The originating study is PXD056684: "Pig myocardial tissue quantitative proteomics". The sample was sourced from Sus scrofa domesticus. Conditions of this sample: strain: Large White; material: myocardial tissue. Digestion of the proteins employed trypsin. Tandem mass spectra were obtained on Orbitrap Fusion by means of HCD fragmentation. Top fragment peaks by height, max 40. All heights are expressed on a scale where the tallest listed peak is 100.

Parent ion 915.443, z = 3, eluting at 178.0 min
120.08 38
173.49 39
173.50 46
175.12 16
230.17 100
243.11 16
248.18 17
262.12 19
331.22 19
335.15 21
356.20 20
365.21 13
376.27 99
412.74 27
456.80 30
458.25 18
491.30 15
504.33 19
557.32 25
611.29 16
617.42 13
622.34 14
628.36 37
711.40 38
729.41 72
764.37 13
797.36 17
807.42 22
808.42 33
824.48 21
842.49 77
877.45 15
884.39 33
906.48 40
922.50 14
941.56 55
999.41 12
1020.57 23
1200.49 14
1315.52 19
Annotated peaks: [(175.12, "y1 +R"), (335.15, "y2 +C[+57.0215]"), (611.29, "y4 +YI"), (797.36, "y6 +GE"), (884.39, "y7 +S"), (999.41, "y8 +D"), (1200.49, "y10 +SN"), (1315.52, "y11 +D"), (458.25, "b2 +[+229.1629]-NN"), (557.32, "b3 +V"), (628.36, "b4 +A"), (729.41, "b5 +T"), (842.49, "b6 +L"), (941.56, "b7 +V"), (711.40, "b5-H2O"), (824.48, "b6-H2O"), (243.11, "NQ internal"), (262.12, "FN internal"), (120.08, "F immonium"), (230.17, "tag ion")]
Call: [+229.1629]-NNVATLVFNQVDSNDSGEYIC[+57.0215]R
How sure: confident, 99%
PTMs: a TMT 6/10/11-plex tag on the N-terminus and carbamidomethylation on C21
Elemental formula: C113[13C]4H183N32[15N]O41S
Calculated monoisotopic mass: 2743.3074 Da
Explained intensity: 56%
Bonds covered: 14 of 21
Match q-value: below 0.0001
Neutral mass: 2743.307 Da
Residues whose order the peaks leave open: N1-N2, F8-V11, S13-N14, G17-E18, Y19-I20
Likely also present: [+229.1629]-TNFSQVLWMDK[+229.1629]/2 at m/z 914.00, with y1 376.27, y2 491.30, y3 622.34, b5 807.42, y4 808.42, b6 906.48, y6 1020.57